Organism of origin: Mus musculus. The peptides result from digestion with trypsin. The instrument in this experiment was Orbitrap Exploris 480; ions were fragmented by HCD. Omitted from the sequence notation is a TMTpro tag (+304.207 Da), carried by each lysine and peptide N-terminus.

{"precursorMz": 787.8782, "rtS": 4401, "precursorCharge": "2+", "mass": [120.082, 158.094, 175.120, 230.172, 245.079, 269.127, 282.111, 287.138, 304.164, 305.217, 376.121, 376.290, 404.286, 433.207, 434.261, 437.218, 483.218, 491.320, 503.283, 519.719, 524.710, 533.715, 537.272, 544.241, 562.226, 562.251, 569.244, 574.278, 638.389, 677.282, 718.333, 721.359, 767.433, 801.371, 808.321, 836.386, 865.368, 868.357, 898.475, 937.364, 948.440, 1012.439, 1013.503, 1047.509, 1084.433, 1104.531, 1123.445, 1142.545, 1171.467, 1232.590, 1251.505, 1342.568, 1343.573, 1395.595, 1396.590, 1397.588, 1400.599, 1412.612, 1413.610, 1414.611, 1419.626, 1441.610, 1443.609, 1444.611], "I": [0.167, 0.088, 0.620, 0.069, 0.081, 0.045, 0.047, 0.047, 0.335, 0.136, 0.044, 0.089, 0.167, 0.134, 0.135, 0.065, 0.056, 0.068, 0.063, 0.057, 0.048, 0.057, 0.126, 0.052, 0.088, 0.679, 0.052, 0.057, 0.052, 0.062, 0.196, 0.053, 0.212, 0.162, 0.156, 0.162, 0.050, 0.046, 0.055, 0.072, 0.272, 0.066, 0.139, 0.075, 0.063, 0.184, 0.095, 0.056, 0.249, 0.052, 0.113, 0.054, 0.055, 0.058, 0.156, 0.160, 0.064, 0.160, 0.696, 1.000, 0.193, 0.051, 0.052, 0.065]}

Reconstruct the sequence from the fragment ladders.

Precursor: m/z 787.8782; charge: 2+; neutral mass: 1573.742 Da.

The y-ion series, read from the C-terminus, with a start of 19.018 (water plus a proton):
y1 175.120: +156.102 = R
y2 304.164: +129.044 = E
y3 433.207: +129.043 = E
y4 562.251: +129.044 = E
y5 677.282: +115.031 = D
y6 808.321: +131.039 = M
y7 937.364: +129.043 = E
y8 1084.433: +147.069 = F
y9 1171.467: +87.034 = S
How far from the last y ion to MH+? 403.28 = V with the terminal +304.21

b ions, from the N-terminus, starting at a proton (1.007):
b1 404.286: +403.279 = V with the terminal +304.21
b2 491.320: +87.034 = S
b3 638.389: +147.069 = F
b4 767.433: +129.044 = E
b5 898.475: +131.042 = M
b6 1013.503: +115.028 = D
b7 1142.545: +129.042 = E
MH+ minus water minus the last b ion: 414.19 = unidentified residues

Matched peptide: VSFEMDEEER. Calculated mass: 1573.725 Da.

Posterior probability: 99%
Peak assignments:
120.082 imm F
158.094 y1-NH3
175.120 y1
245.079 DE internal
287.138 y2-NH3
304.164 y2
305.217 intact tag
376.121 EMD internal
376.290 a1
404.286 b1
433.207 y3
491.320 b2
533.715 y8-H2O^2+
544.241 y4-H2O
562.251 y4
638.389 b3
677.282 y5
767.433 b4
808.321 y6
898.475 b5
937.364 y7
1013.503 b6
1084.433 y8
1142.545 b7
1171.467 y9